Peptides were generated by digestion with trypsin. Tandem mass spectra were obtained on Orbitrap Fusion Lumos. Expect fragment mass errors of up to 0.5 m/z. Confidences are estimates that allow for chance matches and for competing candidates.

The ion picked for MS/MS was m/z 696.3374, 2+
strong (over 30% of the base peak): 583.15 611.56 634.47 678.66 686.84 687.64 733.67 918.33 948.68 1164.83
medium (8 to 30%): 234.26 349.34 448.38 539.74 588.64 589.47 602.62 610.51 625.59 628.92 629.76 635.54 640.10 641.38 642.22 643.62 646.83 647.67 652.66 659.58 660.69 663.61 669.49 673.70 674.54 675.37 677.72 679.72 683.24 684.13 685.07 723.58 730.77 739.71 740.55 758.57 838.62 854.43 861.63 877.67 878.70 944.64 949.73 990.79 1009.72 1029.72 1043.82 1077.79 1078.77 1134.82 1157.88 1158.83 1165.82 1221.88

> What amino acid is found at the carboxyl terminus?
Lysine (K).

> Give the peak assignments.
- y2, 234.26
- y3, 349.34
- y4, 448.38
- y10^2+, 539.74
- y12^2+, 611.56
- y6, 634.47
- y6 iso1, 635.54
- b7, 659.58
- b7 iso1, 660.69
- p-H2O^2+, 687.64
- y7, 733.67
- b8-H2O, 740.55
- b8, 758.57
- y8, 861.63
- b10, 944.64
- y9, 948.68
- y9 iso1, 949.73
- b11, 1043.82
- y10, 1077.79
- y10 iso1, 1078.77
- y11, 1134.82
- b12, 1158.83
- y12, 1221.88

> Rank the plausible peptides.
VASGESQVGEVDSK, secure

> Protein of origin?
Plastid lipid-associated protein/fibrillin conserved domain-containing protein (SELMODRAFT_187691, D8TEJ3), residues 45 to 58.

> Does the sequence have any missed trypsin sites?
No, none.

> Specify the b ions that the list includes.
b7, b8, b10, b11 and b12.